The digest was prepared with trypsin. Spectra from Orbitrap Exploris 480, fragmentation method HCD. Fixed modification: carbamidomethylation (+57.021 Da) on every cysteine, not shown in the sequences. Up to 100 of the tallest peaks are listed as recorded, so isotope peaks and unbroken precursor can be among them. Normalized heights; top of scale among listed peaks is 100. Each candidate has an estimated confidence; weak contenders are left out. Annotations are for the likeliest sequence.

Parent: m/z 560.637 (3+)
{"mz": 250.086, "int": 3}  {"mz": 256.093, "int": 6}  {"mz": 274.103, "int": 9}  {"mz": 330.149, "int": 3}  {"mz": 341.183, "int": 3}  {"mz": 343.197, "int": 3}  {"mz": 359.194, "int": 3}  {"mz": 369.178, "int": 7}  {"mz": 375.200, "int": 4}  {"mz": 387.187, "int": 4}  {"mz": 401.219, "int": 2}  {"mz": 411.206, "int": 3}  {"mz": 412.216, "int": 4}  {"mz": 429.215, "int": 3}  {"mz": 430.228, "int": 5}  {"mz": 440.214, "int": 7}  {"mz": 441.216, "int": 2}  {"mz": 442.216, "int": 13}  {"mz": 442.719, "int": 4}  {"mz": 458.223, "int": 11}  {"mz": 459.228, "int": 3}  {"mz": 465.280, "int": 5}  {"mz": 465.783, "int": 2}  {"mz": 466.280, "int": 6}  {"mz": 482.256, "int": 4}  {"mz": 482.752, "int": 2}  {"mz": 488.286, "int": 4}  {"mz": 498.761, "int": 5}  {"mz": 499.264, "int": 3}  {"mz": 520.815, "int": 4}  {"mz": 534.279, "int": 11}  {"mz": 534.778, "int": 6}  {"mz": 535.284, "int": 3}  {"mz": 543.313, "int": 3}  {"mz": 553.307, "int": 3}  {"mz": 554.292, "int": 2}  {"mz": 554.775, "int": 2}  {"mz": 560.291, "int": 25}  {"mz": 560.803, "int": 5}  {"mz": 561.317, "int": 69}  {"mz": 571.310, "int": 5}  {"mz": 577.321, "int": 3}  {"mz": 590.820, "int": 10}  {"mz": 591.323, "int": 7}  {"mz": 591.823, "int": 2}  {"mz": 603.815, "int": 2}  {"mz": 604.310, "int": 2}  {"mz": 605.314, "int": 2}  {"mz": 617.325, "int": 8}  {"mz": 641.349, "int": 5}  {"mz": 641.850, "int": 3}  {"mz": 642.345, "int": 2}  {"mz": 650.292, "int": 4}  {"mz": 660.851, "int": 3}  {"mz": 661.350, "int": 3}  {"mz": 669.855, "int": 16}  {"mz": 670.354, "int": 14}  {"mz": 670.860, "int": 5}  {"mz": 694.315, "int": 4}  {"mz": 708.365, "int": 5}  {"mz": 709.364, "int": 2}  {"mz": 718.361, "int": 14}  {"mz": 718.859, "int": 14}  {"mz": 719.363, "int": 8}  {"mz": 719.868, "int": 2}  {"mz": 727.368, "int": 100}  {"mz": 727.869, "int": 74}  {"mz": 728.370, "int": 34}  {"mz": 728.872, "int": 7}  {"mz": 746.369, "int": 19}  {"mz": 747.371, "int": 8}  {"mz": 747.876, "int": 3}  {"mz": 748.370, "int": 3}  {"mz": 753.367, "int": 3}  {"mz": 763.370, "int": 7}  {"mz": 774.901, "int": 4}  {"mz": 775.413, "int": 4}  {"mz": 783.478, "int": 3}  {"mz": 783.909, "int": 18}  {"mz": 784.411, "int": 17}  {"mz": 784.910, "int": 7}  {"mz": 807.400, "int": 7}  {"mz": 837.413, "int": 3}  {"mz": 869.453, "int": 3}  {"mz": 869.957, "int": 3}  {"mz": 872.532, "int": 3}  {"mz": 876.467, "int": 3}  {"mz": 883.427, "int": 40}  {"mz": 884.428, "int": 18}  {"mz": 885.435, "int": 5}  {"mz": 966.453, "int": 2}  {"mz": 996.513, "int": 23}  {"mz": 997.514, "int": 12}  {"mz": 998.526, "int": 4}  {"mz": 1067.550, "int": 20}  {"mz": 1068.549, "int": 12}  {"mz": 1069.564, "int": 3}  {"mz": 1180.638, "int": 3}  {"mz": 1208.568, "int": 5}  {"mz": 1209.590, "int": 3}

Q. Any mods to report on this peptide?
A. Reportable modification: yes; deamidation on N3.

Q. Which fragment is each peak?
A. 256.093 -> int N[Deamidated]GT-18, 274.103 -> int N[Deamidated]GT, 343.197 -> int GTLA, 375.200 -> y3, 387.187 -> int LN[Deamidated]GT, 442.216 -> y7(2+), 442.719 -> y7(2+) 13C, 488.286 -> y4, 498.761 -> y8(2+), 499.264 -> y8(2+) 13C, 534.279 -> y9(2+), 534.778 -> y9(2+) 13C, 535.284 -> y9(2+) 13C2, 590.820 -> y10(2+), 591.323 -> y10(2+) 13C, 591.823 -> y10(2+) 13C2, 617.325 -> y5, 641.349 -> y11(2+), 641.850 -> y11(2+) 13C, 642.345 -> y11(2+) 13C2, 660.851 -> y12-18(2+), 661.350 -> y12-18(2+) 13C, 669.855 -> y12(2+), 670.354 -> y12(2+) 13C, 670.860 -> y12(2+) 13C2, 718.361 -> y13-18(2+), 718.859 -> y13-18(2+) 13C, 719.363 -> y13-18(2+) 13C2, 719.868 -> y13-18(2+) 13C3, 727.368 -> y13(2+), 727.869 -> y13(2+) 13C, 728.370 -> y13(2+) 13C2, 728.872 -> y13(2+) 13C3, 746.369 -> y6, 747.371 -> y6 13C, 748.370 -> y6 13C2, 774.901 -> y14-18(2+), 783.909 -> y14(2+), 784.411 -> y14(2+) 13C, 784.910 -> y14(2+) 13C2, 883.427 -> y7, 884.428 -> y7 13C, 885.435 -> y7 13C2, 996.513 -> y8, 997.514 -> y8 13C, 998.526 -> y8 13C2, 1067.550 -> y9, 1068.549 -> y9 13C, 1180.638 -> y10

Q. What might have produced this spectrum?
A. LLN[Deamidated]GTLALHEELEAR
Match probability: 0.99

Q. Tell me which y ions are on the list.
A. y3, y4, y5, y6, y7, y8, y9, y10, y11, y12, y13 and y14.

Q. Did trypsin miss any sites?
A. No missed cleavages.